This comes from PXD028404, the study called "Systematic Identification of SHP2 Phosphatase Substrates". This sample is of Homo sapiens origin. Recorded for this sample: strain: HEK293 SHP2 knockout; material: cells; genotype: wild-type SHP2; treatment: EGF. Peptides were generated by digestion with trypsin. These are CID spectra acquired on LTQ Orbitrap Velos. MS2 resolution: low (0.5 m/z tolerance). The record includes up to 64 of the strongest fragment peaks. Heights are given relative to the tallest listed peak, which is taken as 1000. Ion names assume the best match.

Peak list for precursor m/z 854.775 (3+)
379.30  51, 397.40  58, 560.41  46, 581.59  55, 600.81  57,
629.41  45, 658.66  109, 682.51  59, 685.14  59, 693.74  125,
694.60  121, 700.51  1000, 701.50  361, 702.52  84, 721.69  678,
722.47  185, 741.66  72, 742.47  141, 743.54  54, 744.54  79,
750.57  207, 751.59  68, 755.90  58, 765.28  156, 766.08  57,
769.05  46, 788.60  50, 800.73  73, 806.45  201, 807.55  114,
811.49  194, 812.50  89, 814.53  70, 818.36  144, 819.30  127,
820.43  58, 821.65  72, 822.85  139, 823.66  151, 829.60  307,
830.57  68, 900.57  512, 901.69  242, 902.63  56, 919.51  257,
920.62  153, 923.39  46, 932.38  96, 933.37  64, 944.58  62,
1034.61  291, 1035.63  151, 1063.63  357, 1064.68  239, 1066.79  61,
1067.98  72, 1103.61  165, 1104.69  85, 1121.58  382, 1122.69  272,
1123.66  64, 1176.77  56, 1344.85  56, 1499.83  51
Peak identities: 700.51 (y6), 829.60 (y7), 900.57 (y8), 1063.63 (y9), 1176.77 (y10), 1344.85 (y12), 721.69 (y13^2), 765.28 (y14^2), 806.45 (b8), 919.51 (b9), 1034.61 (b10), 1121.58 (b11), 658.66 (b13^2), 693.74 (b14^2), 1499.83 (b15), 750.57 (b15^2), 932.38 (b18^2), 682.51 (y6-H2O), 811.49 (y7-H2O), 741.66 (b15-H2O^2), 1103.61 (b11-H2O or y20-H2O^2), 701.50 (y6 13C), 807.55 (b8 13C), 830.57 (y7 13C), 901.69 (y8 13C), 920.62 (b9 13C), 1035.63 (b10 13C), 1064.68 (y9 13C), 1122.69 (b11 13C)
Top candidate: SPPGPQELLDSPPALYAEPLDSLR
Estimated probability: 0.90
Modified residues: none
Calculated monoisotopic mass: 2561.3013 Da
Intensity explained: 72%
Protein match: Docking protein 1 (DOK1, Q99704)
Organism: Homo sapiens
Precursor neutral mass: 2561.303 Da